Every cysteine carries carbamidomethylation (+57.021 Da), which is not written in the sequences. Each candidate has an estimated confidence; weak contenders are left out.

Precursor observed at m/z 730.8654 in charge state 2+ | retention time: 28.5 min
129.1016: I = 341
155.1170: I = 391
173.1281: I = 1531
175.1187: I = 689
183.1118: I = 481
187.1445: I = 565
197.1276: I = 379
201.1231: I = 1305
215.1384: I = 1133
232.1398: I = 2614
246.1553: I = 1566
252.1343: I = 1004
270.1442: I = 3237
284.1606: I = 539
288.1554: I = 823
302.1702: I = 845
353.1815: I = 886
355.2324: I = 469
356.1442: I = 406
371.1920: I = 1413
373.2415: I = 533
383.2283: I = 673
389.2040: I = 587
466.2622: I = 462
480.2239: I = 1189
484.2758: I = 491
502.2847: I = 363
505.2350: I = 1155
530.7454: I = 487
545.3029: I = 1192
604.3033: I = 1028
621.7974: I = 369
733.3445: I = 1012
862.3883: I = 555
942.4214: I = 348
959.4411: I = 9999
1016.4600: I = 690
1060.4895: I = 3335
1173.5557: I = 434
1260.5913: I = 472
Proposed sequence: LSSITPEEVGTDGR
Confidence: 0.99
Alternatives: -
Molecular formula: C60H101N17O25; Calculated mass: 1459.7155 Da; Precursor mass error: +0.5 ppm; Cleavages seen: 10 of 13; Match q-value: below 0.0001; Precursor neutral mass: 1459.716 Da; Order not shown by the fragments: L1-S2, G10-D12
Explained peaks: 173.1281 (a2); 175.1187 (y1); 183.1118 (b2-H2O); 187.1445 (internal IT-CO); 197.1276 (internal IT-H2O); 201.1231 (b2); 215.1384 (internal IT); 232.1398 (y2); 270.1442 (b3-H2O); 284.1606 (internal SIT-H2O); 288.1554 (b3); 302.1702 (internal SIT); 356.1442 (internal PEE); 383.2283 (b4-H2O); 389.2040 (internal SSIT); 480.2239 (y9++); 484.2758 (b5-H2O); 502.2847 (b5); 505.2350 (y5); 530.7454 (y10++); 604.3033 (y6); 621.7974 (y12-H2O++); 733.3445 (y7); 862.3883 (y8); 942.4214 (y9-NH3); 959.4411 (y9); 1060.4895 (y10)

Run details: Proteins were subjected to digestion with trypsin. Spectra from Q Exactive, fragmentation method HCD.